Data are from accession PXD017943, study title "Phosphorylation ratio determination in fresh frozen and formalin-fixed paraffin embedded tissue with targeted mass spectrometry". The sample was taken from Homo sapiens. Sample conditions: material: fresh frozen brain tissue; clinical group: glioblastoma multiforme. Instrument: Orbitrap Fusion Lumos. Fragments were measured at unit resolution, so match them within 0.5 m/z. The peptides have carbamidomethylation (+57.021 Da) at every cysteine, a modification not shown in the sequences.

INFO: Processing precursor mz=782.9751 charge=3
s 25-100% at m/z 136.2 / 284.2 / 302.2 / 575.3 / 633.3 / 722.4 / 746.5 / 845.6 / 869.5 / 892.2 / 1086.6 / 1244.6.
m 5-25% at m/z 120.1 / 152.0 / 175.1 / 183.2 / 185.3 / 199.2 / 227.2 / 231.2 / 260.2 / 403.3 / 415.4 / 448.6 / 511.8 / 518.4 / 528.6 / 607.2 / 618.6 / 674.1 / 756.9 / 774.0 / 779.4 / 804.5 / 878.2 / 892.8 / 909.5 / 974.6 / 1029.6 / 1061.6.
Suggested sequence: S[+79.9663]HSGS[+79.9663]SSSLLSAGCFFGDEVR
Estimated confidence: unlikely
Other contenders: S[+79.9663]HSGSSSS[+79.9663]LLSAGCFFGDEVR [unlikely]; S[+79.9663]HS[+79.9663]GSSSSLLSAGCFFGDEVR [unlikely]; S[+79.9663]HSGSS[+79.9663]SSLLSAGCFFGDEVR [unlikely]
Peak labels for the leading candidate:
imm. F 120.1
y1 175.1
y3 403.3
y4 518.4
y5 575.3
y6 722.4
y14^2 or b8-98 779.4
b15-18^2 804.5
y7 869.5
y8 1029.6
y9 1086.6
y11 1244.6